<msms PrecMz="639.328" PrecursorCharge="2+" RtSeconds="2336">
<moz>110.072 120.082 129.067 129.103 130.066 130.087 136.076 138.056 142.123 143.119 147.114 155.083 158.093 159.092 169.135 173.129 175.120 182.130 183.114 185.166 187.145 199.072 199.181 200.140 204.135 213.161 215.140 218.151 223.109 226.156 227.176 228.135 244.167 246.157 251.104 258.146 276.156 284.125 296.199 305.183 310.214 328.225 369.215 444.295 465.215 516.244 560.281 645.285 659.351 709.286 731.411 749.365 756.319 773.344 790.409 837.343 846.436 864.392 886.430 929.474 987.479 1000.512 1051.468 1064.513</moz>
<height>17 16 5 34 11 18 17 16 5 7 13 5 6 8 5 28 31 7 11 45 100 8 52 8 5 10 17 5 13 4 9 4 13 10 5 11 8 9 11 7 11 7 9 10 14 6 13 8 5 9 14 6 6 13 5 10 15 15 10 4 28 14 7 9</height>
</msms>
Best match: IITLQEEM[+15.9949]ER - firm
Modified residues: oxidation on M8 | Elemental formula: C53H92N14O20S | Calculated mass: 1276.6333 Da | Bond coverage: 5 of 9 | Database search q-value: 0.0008 | Protein match: Protein RUFY3 (RUFY3, Q7L099) | Protein's organism: Homo sapiens | Residues whose order the peaks leave open: E6-E9
Ion assignments: 158.093 = y1-NH3+; 175.120 = y1+; 199.181 = a2+; 227.176 = b2+; 310.214 = b3-H2O+; 328.225 = b3+; 516.244 = y4-CH4SO+; 645.285 = y5-CH4SO+; 709.286 = y5+; 773.344 = y6-CH4SO+; 837.343 = y6+; 886.430 = y7-CH4SO+; 987.479 = y8-CH4SO+; 1051.468 = y8+

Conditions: Sample from Homo sapiens. The study compares alpha-synuclein interactomes in post-mortem brain from multiple system atrophy and Parkinson's disease/dementia with Lewy bodies. It uses in-situ proximity labelling (biotinylation by antibody recognition, BAR) with antibodies against phosphorylated serine 129 alpha-synuclein (aggregates) or total alpha-synuclein, plus an antibody-omission control, on pooled forebrain (caudate/putamen) and midbrain sections. Sample conditions: material: post-mortem brain sections (striatum and midbrain, pooled); extract: streptavidin bead capture of BAR-biotinylated proteins. Digestion enzyme: trypsin. Mass spectrometer Orbitrap Fusion, fragmentation HCD.